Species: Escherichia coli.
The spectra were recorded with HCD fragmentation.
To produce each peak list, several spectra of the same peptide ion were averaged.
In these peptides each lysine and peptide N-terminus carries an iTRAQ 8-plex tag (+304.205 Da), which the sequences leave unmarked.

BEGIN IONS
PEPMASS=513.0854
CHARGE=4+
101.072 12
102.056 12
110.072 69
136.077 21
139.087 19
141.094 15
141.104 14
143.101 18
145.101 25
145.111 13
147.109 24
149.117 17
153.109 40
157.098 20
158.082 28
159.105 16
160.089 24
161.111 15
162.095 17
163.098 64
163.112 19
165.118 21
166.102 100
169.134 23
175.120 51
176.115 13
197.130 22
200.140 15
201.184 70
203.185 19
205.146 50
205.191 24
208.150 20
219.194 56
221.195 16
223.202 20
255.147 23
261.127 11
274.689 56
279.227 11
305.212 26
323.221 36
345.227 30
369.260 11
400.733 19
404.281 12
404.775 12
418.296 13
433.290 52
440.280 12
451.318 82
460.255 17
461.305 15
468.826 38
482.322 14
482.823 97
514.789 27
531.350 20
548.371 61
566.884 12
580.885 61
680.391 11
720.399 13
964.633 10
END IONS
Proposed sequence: KAGVPVLIDPK
Conf.: almost certain
Intensity explained: 27% | Organism: Escherichia coli | Order taken from the database: L7-D9
Annotation: 274.69: y2++; 305.21: intact tag; 369.26: b1++; 404.78: b2++; 433.29: b3++; 451.32: y1; 482.82: b4++; 531.35: b5++; 548.37: y2; 580.89: b6++; 964.63: b4